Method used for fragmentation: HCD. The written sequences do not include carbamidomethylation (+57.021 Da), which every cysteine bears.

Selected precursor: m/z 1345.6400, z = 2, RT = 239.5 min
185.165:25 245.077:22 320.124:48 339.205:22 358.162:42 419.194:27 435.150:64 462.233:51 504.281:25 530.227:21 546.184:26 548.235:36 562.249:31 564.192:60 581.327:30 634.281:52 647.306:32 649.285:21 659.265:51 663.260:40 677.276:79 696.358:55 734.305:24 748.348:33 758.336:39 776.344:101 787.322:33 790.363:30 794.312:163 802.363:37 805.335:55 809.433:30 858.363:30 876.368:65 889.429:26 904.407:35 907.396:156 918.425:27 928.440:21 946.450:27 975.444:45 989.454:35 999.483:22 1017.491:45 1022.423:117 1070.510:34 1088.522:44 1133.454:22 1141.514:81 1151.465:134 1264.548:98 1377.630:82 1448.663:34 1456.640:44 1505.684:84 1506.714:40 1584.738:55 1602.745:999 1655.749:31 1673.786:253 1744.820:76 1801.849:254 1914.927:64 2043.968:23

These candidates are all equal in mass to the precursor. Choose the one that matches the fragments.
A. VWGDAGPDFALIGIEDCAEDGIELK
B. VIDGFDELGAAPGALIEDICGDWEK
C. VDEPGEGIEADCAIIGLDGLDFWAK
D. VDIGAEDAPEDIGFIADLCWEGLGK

Option: B; peptide: VIDGFDELGAAPGALIEDICGDWEK.

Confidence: 99%
Ion assignments:
185.165,a2
245.077,internal DE
320.124,internal DGF
339.205,internal PGAL
358.162,internal DEL
435.150,internal DGFD
462.233,y3
581.327,internal PGALIE
634.281,y5
647.306,b6
748.348,a7
758.336,b7-H2O
776.344,b7
794.312,y6
889.429,b8
907.396,y7
928.440,b9-H2O
946.450,b9
999.483,b10-H2O
1017.491,b10
1022.423,y8
1070.510,b11-H2O
1088.522,b11
1133.454,y9-H2O
1151.465,y9
1264.548,y10
1377.630,y11
1448.663,y12
1505.684,y13
1584.738,y14-H2O
1602.745,y14
1673.786,y15
1744.820,y16
1801.849,y17
1914.927,y18
2043.968,y19